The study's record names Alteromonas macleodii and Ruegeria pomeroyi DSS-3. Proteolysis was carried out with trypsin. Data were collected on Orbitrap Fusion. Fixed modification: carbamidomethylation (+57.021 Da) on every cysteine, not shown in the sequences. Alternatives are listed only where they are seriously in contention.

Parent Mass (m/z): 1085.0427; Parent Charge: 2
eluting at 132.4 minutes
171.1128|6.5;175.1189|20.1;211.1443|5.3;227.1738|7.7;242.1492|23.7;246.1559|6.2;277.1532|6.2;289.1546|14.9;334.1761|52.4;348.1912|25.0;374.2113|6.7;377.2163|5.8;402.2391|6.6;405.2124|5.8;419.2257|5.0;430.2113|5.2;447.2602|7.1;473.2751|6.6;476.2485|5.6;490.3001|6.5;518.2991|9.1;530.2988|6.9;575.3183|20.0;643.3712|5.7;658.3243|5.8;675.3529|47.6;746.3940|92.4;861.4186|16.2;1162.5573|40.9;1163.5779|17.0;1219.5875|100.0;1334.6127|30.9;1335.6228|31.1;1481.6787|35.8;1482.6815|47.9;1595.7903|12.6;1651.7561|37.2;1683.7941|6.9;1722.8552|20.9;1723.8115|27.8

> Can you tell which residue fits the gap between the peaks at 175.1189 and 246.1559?
The interval measures 71.0370 and matches alanine (A), residue mass 71.0371.

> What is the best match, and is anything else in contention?
VAYLAGLFDGPGFDAPGFQAR
Conf.: 99%

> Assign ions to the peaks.
- y12, 1219.5875
- y7, 746.3940
- b3, 334.1761
- y14 13C, 1482.6815
- y6, 675.3529
- y11, 1162.5573
- y14, 1481.6787
- y13 13C, 1335.6228
- y13, 1334.6127
- AYL internal, 348.1912
- LAG internal, 242.1492
- y1, 175.1189
- b6, 575.3183
- y8, 861.4186
- b5, 518.2991
- b4, 447.2602
- y3, 374.2113
- b2, 171.1128
- a5, 490.3001
- YL internal, 277.1532
- y2, 246.1559
- YLAG internal, 405.2124
- y6-NH3, 658.3243
- PGFQ internal, 430.2113
- AYLA internal, 419.2257

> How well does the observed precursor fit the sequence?
Error +0.8 ppm vs. calculated m/z 1085.0418.

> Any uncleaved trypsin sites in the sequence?
None present.

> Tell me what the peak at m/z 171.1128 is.
m/z 171.1128 represents b2, namely the first 2 residues (VA), charge 1+.

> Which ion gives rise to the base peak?
The peak at m/z 1219.5875 is the ion y12, which here means the last 12 residues (GPGFDAPGFQAR), charge 1+.